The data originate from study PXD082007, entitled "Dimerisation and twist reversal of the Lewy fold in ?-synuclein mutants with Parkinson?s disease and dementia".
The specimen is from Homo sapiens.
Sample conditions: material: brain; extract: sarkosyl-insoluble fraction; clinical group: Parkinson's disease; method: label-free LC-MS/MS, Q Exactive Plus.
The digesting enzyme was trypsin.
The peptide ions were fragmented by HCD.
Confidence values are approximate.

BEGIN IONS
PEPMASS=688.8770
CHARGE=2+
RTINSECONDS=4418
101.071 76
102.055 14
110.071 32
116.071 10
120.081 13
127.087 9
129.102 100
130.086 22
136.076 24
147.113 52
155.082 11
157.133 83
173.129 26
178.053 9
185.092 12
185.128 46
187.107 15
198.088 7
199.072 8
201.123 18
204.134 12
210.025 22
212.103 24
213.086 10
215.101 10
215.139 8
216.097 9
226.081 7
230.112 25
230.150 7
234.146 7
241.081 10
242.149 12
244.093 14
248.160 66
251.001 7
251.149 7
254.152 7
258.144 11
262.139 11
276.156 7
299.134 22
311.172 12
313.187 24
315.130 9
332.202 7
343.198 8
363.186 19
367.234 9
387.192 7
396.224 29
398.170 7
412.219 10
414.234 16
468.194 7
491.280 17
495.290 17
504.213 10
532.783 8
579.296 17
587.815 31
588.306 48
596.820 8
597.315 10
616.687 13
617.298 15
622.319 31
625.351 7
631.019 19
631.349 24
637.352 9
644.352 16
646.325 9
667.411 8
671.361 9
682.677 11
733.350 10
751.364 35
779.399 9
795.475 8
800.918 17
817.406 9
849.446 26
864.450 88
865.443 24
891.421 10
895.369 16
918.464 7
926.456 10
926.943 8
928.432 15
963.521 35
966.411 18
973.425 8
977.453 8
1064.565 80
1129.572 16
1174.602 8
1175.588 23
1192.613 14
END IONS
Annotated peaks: y1 +K (147.113), y2 +T (248.160), y3 +D (363.186), y4 +K (491.280), y5 +M (622.319), y6 +E (751.364), y7 +I (864.450), y8 +V (963.521), y9 +T (1064.565), y9++ (532.783), y10 +Q (1192.613), y10++ (596.820), b2 +AL (185.128), b3 +Q (313.187), b4 +T (414.234), y1-H2O (129.102), y1-NH3 (130.086), y2-H2O (230.150), y6-H2O (733.350), y10-H2O (1174.602), y10-NH3 (1175.588), y10-H2O++ (587.815), y10-NH3++ (588.306), y11-H2O++ (644.352), b4-H2O (396.224), b5-H2O (495.290), a2 (157.133), internal TV-CO (173.129), internal TV (201.123), internal QT-H2O (212.103), internal QT (230.112), internal LQ (242.149), internal LQT (343.198), internal EMKD (504.213), imm(Q) (101.071), imm(E) (102.055)
Hits:
1. ALQTVIEMKDTK - 99%
Modifications: none
Elemental formula: C59H105N15O20S
Explained intensity: 60%
Cleavages seen: 10 of 11
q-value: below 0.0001
Protein: ERC protein 2 (ERC2, O15083)
Position in protein: 375-386
Residues whose order the peaks leave open: A1-L2